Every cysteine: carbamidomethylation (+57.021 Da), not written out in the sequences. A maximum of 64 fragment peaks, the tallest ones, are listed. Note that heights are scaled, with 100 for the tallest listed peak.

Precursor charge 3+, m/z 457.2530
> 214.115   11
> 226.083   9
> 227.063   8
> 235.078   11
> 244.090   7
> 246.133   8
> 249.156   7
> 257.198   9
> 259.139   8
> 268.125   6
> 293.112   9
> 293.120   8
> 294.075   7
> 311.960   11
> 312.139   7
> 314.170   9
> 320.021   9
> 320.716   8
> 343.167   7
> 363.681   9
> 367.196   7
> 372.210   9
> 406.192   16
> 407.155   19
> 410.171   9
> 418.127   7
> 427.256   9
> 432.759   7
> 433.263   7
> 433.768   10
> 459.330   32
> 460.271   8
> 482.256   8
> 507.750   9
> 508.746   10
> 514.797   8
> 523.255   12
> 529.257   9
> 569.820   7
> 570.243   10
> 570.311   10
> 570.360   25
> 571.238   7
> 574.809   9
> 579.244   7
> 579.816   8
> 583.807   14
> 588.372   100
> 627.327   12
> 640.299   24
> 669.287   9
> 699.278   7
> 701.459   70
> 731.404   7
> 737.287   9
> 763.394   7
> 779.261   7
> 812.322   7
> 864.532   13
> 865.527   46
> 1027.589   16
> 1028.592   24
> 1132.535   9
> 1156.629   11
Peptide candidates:
1. VNEYYIEALKK: 99%
PTMs: none
Intensity explained: 46%
Protein: Superoxide dismutase (SAMN05444388_105342, A0A1M5PEC3)
Residues: 246-256
Species: Flavobacterium johnsoniae
Precursor neutral mass: 1368.737 Da
Order taken from the database: V1-N2, A8-K11
Fragment ions: 214.115 (b2) | 257.198 (y2-18) | 314.170 (IEA internal) | 343.167 (b3) | 407.155 (NEY internal) | 427.256 (IEAL internal) | 432.759 (y7^2) | 433.263 (y7^2+i) | 459.330 (y4) | 569.820 (y9-18^2) | 570.311 (y9-17^2) | 570.360 (y5-18) | 588.372 (y5) | 627.327 (y10-17^2) | 669.287 (b5) | 701.459 (y6) | 864.532 (y7) | 1027.589 (y8) | 1156.629 (y9)

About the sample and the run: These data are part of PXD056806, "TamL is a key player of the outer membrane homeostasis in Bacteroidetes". The sample under study is from Flavobacterium johnsoniae. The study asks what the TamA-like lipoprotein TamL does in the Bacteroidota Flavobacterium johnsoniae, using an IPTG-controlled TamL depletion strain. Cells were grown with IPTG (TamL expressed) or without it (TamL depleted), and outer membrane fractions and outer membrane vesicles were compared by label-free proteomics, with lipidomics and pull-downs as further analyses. The proteins underwent trypsin digestion. Acquisition instrument: timsTOF Pro.